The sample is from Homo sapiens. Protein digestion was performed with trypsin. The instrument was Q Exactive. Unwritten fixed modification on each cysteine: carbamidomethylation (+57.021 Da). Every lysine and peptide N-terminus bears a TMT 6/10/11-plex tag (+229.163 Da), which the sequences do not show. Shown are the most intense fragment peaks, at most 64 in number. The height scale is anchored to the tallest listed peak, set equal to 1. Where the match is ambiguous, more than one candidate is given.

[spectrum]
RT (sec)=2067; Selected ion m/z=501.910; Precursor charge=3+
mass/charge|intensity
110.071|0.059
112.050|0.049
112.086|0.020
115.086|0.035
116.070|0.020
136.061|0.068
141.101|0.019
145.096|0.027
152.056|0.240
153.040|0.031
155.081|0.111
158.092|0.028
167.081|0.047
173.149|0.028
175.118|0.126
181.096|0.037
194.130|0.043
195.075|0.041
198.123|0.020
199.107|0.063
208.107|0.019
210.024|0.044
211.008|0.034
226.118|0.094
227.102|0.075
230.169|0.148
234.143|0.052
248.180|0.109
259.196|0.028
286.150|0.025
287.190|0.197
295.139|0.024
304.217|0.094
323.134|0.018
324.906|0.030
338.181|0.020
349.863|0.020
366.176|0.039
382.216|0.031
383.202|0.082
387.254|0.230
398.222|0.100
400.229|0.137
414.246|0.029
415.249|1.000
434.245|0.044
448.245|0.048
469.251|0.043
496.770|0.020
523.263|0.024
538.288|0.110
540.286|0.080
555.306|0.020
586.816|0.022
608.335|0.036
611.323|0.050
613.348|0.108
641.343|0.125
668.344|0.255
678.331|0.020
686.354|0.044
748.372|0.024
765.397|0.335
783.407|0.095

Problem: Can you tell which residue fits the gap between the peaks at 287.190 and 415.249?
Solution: The spacing comes out at 128.059. That corresponds to glutamine (Q), residue mass 128.059.

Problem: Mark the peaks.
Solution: 175.12 -> y1; 400.23 -> y3; 287.19 -> b1; 415.25 -> b2; 641.34 -> b4; 158.09 -> y1-NH3; 286.15 -> y2-NH3; 382.22 -> y3-H2O; 383.20 -> y3-NH3; 540.29 -> y5-H3PO4; 611.32 -> y6-H3PO4; 668.34 -> y7-H3PO4; 765.40 -> y8-H3PO4; 398.22 -> b2-NH3; 259.20 -> a1; 387.25 -> a2; 613.35 -> a4; 469.25 -> precursor-H3PO4+++; 155.08 -> internal PG; 198.12 -> internal QP-CO; 199.11 -> internal PE-CO; 226.12 -> internal QP; 227.10 -> internal PE; 112.09 -> imm(R-NH3); 230.17 -> cleaved tag

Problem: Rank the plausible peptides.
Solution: GQPEPGAAS(ph)PQR [confident, 99%]

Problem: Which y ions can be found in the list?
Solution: y1 and y3.

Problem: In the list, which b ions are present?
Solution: b1, b2 and b4.

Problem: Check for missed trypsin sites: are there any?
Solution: There are none.

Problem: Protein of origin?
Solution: Coiled-coil domain-containing protein 86 (CCDC86, Q9H6F5), residues 83 to 94.